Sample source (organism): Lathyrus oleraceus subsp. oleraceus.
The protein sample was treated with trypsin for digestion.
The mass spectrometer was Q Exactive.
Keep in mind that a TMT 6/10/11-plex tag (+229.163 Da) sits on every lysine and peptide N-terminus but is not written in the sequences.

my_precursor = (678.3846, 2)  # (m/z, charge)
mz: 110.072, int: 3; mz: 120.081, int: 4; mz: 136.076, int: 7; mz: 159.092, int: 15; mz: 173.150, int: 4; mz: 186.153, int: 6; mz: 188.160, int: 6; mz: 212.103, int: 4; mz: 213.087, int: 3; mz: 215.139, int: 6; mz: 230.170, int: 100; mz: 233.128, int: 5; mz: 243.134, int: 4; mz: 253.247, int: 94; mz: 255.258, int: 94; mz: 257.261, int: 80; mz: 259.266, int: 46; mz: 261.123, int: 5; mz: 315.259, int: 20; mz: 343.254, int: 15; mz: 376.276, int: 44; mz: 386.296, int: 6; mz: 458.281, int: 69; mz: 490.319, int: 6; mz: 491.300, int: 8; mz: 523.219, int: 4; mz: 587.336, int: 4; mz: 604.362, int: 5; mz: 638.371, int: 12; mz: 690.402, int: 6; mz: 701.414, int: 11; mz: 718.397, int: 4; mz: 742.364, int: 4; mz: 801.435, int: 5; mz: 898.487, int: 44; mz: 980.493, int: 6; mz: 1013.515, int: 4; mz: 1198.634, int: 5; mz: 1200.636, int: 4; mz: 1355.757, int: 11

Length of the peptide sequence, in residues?
The peptide is 7 residues long.

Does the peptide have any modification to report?
Modifications to report: none.

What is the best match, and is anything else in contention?
IDPYFDK
Confidence in the match: very high

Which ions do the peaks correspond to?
{"immonium F": 120.081, "immonium Y": 136.076, "tag ion": 230.170, "a1+": 315.259, "b1+": 343.254, "y1+": 376.276, "b2+": 458.281, "y2+": 491.300, "internal DPYF": 523.219, "y3+": 638.371, "a4+": 690.402, "b4+": 718.397, "y4+": 801.435, "y5+": 898.487, "b6+": 980.493, "y6+": 1013.515, "precursor+": 1355.757}

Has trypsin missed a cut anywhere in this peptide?
No.

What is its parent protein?
UDP-arabinopyranose mutase (KIW84_036192, A0A9D4Y4X1, Pisum sativum), residues 320 to 326; it is shared, with other genes numbering 1.

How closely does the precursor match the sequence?
Computed m/z 678.3842, giving +0.6 ppm error.